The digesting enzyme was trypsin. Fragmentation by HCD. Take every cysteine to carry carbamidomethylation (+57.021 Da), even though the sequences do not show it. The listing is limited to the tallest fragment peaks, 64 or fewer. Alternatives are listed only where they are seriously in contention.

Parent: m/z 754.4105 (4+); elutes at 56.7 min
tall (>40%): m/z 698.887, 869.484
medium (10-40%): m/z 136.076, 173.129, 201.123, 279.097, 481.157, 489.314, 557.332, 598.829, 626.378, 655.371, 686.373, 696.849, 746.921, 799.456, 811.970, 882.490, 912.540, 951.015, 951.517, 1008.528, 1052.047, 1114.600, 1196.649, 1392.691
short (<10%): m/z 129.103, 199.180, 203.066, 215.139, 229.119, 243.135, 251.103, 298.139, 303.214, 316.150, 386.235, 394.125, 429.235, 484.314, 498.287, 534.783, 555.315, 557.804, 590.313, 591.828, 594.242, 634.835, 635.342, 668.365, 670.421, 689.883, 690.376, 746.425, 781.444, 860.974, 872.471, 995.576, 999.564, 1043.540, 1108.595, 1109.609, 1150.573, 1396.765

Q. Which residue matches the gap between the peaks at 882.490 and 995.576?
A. The gap is 113.086, which matches leucine or isoleucine (L/I), residue mass 113.084.

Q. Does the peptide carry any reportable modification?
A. The answer is no.

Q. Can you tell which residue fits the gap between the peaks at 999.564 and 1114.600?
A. gap=115.036; residue=aspartate (D); residue mass=115.027

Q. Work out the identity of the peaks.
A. y1-H2O 129.103; immonium Y 136.076; int(SL-CO) 173.129; int(SL) 201.123; int(DS) 203.066; a2 215.139; int(LD) 229.119; b2 243.135; int(DY-CO) 251.103; int(DY) 279.097; int(LDS-H2O) 298.139; y2 303.214; int(LDS) 316.150; int(DYD) 394.125; int(LDSL) 429.235; int(SDYD) 481.157; b4 484.314; y4 489.314; y8^2 498.287; y9^2 555.315; b10^2 557.804; y10-NH3^2 590.313; y10^2 598.829; y5 626.378; y11^2 655.371; b6-H2O 668.365; b6 686.373; y12-H2O^2 689.883; y12-NH3^2 690.376; b12^2 696.849; y12^2 698.887; y13-H2O^2 746.425; y13-NH3^2 746.921; b7-H2O 781.444; b7 799.456; y14^2 811.970; y15-NH3^2 860.974; y15^2 869.484; y7 882.490; b8 912.540; y16^2 951.015; y16^2 isotope 951.517; y8 995.576; b9 999.564; y17^2 1008.528; y18-NH3^2 1043.540; y18^2 1052.047; y19^2 1108.595; y9 1109.609; b10 1114.600; y10 1196.649; b12 1392.691; y12 1396.765

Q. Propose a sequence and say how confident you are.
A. {"LEKLDSLLSDYDILSLSNIQQHSVRK": "99%"}

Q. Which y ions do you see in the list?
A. y2, y4, y5, y7, y8, y9, y10, y11, y12, y14, y15, y16, y17, y18 and y19.

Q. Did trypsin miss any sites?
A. 2, located after K3 and R25.

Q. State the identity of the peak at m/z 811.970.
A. The signal at m/z 811.970 is annotated y14^2: the last 14 residues (ILSLSNIQQHSVRK), charge 2+.